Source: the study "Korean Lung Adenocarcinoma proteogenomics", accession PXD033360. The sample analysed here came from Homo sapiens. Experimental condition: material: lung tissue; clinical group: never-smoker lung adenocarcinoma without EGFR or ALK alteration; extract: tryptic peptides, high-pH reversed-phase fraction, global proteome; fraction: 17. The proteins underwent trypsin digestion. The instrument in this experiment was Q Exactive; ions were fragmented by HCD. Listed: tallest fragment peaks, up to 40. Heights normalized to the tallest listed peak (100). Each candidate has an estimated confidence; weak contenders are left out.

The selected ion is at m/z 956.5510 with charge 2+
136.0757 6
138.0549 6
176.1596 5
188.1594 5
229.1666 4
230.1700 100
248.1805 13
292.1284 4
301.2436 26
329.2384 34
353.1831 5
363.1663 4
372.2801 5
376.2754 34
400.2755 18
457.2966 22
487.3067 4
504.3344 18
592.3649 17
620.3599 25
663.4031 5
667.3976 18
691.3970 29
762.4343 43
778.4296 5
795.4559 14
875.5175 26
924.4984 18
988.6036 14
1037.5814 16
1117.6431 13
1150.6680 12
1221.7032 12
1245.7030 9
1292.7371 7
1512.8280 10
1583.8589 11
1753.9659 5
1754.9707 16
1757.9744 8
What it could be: {"(+229.16)-VAGYAALLEQYQK(+229.16)": "confident, 99%"}
Chemical formula: C83[13C]8H144N18[15N]2O24
Intensity explained: 90%
Observed mass: 1911.087 Da
Fragment ions: 376.2754 -> y1, 504.3344 -> y2, 667.3976 -> y3, 795.4559 -> y4, 924.4984 -> y5, 1037.5814 -> y6, 1150.6680 -> y7, 1221.7032 -> y8, 1292.7371 -> y9, 1512.8280 -> y11, 1583.8589 -> y12, 329.2384 -> b1, 400.2755 -> b2, 457.2966 -> b3, 620.3599 -> b4, 691.3970 -> b5, 762.4343 -> b6, 875.5175 -> b7, 988.6036 -> b8, 1117.6431 -> b9, 1245.7030 -> b10, 487.3067 -> y2-NH3, 778.4296 -> y4-NH3, 301.2436 -> a1, 372.2801 -> a2, 592.3649 -> a4, 663.4031 -> a5, 292.1284 -> internal QY, 363.1663 -> internal AGYA, 136.0757 -> imm(Y), 230.1700 -> whole tag